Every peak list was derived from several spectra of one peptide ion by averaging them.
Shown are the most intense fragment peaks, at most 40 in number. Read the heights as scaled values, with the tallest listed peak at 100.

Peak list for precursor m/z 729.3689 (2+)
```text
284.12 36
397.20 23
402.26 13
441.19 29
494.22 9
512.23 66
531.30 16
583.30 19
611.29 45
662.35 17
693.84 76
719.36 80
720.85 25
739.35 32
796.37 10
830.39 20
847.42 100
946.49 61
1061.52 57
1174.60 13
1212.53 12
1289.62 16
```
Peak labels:
- 847.42: y8
- 719.36: y7
- 693.84: y13++
- 512.23: b5
- 946.49: y9
- 1061.52: y10
- 611.29: b6
- 284.12: b3
- 739.35: b7
- 441.19: PDLD internal
- 397.20: b4
- 830.39: y8-NH3
- 583.30: a6
- 662.35: y6
- 531.30: y5
- 1289.62: y12
- 1174.60: y11
- 1212.53: b12
- 796.37: b8
- 494.22: b5-H2O
Candidate peptides:
1) APDLDVQGMEGVVK [0.99]
Formula: C62H104N16O22S | Calculated mass: 1456.7232 Da | Matched intensity: 95% | Residues the ladder does not order: E10-V12, V13-K14

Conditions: The origin of the sample is Zea mays. Fragmentation: CID.